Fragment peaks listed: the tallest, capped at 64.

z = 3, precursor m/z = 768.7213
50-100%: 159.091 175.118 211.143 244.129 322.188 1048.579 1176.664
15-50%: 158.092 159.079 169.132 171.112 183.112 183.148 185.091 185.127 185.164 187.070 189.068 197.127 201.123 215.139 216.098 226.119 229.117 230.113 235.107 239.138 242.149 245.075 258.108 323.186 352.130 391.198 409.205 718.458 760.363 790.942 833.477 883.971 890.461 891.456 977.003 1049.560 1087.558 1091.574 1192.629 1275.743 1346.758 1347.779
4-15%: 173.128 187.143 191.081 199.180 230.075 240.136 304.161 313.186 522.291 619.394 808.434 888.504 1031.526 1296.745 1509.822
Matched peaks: y1-NH3 = 158.092; immonium W = 159.091; int AV = 171.112; y1 = 175.118; int LA = 185.127; int DA = 187.070; b2 = 189.068; int NT = 216.098; int AY = 235.107; int DAA = 258.108; y2 = 322.188; b3 = 352.130; y5 = 619.394; y6 = 718.458; y14^2+ = 790.942; y7 = 833.477; y16^2+ = 883.971; y17^2+ = 977.003; y9 = 1048.579; y18-H2O^2+ = 1049.560; y10 = 1176.664; y11 = 1275.743; y12 = 1346.758; y13 = 1509.822
Interpretation: MGYWDAAYAVKNTDVLALFR
Estimated confidence: confident
Chemical formula: C107H158N26O29S
Monoisotopic mass: 2303.1409 Da
Error: +0.5 ppm
Backbone bonds with an ion: 14 of 19
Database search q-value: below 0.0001
Protein match: Ribulose bisphosphate carboxylase large chain (rbcL, Q9TK52)
Organism: Phaeodactylum tricornutum
Measured neutral mass: 2303.142 Da

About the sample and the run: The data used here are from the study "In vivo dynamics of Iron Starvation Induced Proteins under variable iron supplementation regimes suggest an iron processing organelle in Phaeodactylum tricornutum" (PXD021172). Derived from Phaeodactylum tricornutum. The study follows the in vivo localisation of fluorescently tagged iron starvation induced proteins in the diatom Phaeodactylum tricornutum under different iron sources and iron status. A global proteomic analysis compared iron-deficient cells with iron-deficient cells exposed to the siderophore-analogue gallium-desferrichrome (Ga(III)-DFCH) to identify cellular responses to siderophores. Recorded for this sample: material: cells. Enzymatic digestion was performed using trypsin. The peptides were measured on Q Exactive Plus.